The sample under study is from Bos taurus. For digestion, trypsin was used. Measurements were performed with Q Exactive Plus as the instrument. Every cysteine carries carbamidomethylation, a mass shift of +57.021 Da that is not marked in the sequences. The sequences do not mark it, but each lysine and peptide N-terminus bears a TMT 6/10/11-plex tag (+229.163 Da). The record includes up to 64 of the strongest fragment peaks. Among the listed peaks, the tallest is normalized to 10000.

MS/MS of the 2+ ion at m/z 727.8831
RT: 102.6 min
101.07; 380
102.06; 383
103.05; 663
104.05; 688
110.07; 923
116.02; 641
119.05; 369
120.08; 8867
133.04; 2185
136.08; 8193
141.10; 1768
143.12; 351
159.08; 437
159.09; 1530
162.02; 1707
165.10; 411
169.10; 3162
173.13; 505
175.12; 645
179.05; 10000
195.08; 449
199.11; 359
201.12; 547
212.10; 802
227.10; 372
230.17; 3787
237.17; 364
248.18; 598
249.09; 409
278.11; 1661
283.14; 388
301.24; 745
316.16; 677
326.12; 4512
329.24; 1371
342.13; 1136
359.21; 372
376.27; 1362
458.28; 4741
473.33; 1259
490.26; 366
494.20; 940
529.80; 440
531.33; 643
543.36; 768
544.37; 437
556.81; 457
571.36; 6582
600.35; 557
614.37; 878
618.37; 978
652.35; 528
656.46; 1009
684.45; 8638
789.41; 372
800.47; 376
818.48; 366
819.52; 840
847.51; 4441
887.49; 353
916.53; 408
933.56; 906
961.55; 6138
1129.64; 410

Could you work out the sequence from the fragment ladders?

Precursor m/z 727.8831, charge 2+, neutral mass 1453.752 Da.

y series (read from the C-terminus; start 19.018, water plus a proton):
y1 179.05: +160.03 = C(+57.02)
y2 326.12: +147.07 = F
y4 494.20: +168.08 = a gap consistent with A + P
From the final y ion to the whole peptide (MH+): 960.56 = an open gap

Start at 1.007 (a proton) and follow the b series from the N-terminus:
b1 329.24: +328.23 = V with the terminal +229.16
b2 458.28: +129.04 = E
b3 571.36: +113.08 = L/I
b4 684.45: +113.09 = L/I
b5 847.51: +163.06 = Y
b6 961.55: +114.04 = N
b8 1129.64: +168.09 = a gap consistent with A + P
Between the last b ion and the whole peptide (MH+ - H2O): 307.11 = a gap consistent with C(+57.02) + F

Result: VELLYN[168.09 Da]FC, incomplete where a mass is shown. Mass does not tell L from I, so L stands for either.

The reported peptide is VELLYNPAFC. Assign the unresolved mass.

168.09: PA, 168.090 by calculation
The whole peptide comes to 1453.748 Da, against 1453.752 measured.

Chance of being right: 99%
Peak labels: [(179.05, "y1"), (326.12, "y2"), (494.20, "y4"), (329.24, "b1"), (458.28, "b2"), (571.36, "b3"), (684.45, "b4"), (847.51, "b5"), (961.55, "b6"), (1129.64, "b8"), (301.24, "a1"), (656.46, "a4"), (819.52, "a5"), (933.56, "a6"), (141.10, "internal PA-CO"), (169.10, "internal PA"), (212.10, "internal NP"), (278.11, "internal YN"), (283.14, "internal NPA"), (316.16, "internal PAF"), (102.06, "immonium E"), (120.08, "immonium F"), (133.04, "immonium C(cam)"), (136.08, "immonium Y"), (230.17, "cleaved tag")]